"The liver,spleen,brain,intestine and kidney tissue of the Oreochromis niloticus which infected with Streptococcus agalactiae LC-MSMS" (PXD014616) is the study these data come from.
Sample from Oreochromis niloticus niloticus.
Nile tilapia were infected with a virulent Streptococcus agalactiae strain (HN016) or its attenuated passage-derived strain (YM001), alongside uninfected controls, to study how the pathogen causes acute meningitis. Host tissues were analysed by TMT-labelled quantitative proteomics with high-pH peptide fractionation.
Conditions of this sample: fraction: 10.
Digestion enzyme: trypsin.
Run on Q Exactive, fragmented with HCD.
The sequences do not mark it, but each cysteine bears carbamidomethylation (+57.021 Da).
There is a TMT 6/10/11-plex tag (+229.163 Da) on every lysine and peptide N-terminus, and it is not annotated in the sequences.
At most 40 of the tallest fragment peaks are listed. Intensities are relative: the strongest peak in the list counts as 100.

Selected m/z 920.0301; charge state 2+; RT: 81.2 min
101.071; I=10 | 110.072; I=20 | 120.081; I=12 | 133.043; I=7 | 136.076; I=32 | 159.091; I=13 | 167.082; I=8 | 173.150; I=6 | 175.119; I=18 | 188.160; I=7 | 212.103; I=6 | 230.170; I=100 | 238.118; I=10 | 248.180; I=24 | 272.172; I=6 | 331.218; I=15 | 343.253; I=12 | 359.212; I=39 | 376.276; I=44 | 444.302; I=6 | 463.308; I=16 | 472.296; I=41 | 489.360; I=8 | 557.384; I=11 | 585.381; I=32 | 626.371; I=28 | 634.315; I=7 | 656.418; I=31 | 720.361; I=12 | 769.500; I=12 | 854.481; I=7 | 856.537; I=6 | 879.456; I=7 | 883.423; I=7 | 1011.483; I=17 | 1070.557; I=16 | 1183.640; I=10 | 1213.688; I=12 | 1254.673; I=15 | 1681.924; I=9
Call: ELLALSELDYSK 99%
Modifications: only the fixed ones; Mass error: +0.7 ppm; Intensity explained: 67%; Cleavages seen: 10 of 11; Protein: 6-phosphogluconolactonase (PGLS, I3J0J1); Residues whose order the peaks leave open: L8-D9
Fragment annotation: 230.170 is intact tag, 376.276 is y1, 472.296 is b2, 359.212 is b1, 136.076 is imm(Y), 585.381 is b3, 656.418 is b4, 626.371 is y3, 463.308 is y2, 1070.557 is y7, 331.218 is a1, 1254.673 is y9, 769.500 is b5, 1213.688 is b9, 557.384 is a3, 1183.640 is y8, 854.481 is y5, 856.537 is b6, 444.302 is a2